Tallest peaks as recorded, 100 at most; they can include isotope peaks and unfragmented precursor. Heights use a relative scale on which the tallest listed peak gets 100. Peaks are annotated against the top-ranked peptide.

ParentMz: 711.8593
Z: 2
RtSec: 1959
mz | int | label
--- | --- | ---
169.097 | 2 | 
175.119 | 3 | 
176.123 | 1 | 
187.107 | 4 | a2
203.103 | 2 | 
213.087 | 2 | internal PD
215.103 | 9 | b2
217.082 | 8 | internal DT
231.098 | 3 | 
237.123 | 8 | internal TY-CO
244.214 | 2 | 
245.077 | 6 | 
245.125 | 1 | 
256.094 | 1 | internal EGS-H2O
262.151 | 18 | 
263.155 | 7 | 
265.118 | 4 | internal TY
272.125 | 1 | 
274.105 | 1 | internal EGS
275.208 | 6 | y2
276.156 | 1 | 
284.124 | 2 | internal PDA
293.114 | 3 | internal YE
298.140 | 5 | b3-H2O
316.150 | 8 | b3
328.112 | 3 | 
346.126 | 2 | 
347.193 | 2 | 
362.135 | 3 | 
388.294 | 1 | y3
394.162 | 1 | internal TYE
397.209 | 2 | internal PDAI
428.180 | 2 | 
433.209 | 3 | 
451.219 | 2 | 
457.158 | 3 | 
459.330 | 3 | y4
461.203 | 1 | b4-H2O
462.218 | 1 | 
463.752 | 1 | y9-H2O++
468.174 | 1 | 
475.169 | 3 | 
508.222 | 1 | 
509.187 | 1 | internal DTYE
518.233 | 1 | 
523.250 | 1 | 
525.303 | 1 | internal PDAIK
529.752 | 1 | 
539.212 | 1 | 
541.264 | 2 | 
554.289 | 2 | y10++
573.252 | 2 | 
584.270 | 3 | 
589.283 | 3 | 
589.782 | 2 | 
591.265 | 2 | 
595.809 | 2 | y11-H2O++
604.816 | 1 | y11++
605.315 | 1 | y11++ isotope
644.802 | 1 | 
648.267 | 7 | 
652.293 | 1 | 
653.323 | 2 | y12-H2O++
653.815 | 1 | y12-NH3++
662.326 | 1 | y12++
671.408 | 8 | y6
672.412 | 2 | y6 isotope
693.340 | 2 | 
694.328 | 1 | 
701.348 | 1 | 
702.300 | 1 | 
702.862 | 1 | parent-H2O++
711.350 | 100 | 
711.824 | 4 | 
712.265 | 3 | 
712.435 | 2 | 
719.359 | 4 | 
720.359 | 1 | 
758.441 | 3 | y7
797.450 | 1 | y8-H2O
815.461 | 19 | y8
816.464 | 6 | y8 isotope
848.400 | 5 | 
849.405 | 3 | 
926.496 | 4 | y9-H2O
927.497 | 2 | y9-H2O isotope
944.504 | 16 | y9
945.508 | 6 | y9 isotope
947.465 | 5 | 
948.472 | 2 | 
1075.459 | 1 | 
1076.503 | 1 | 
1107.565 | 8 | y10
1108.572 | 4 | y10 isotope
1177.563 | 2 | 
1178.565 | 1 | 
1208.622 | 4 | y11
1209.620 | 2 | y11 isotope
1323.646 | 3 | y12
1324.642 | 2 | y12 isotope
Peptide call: VDTYEGSPDAIKK
Estimated confidence: 99%
Modified residues: none
Chemical formula: C62H99N15O23
Precursor error: +0.2 ppm
Share of listed intensity explained: 42%
Protein: Small GTPase Rab7A (EHI_192810, A0A8U0WPK6)
Taxon: Entamoeba histolytica

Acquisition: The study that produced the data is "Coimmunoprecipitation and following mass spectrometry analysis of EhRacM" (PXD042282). Organism of origin: Entamoeba histolytica HM-1:IMSS. Sample conditions: strain: HM-1:IMSS; material: trophozoites; genotype: HA-EhRacM overexpression; treatment: DSP crosslinking; medium: BIS medium; extract: anti-HA co-immunoprecipitation eluate. The enzyme used for digestion was trypsin. Measured on Orbitrap Fusion Lumos.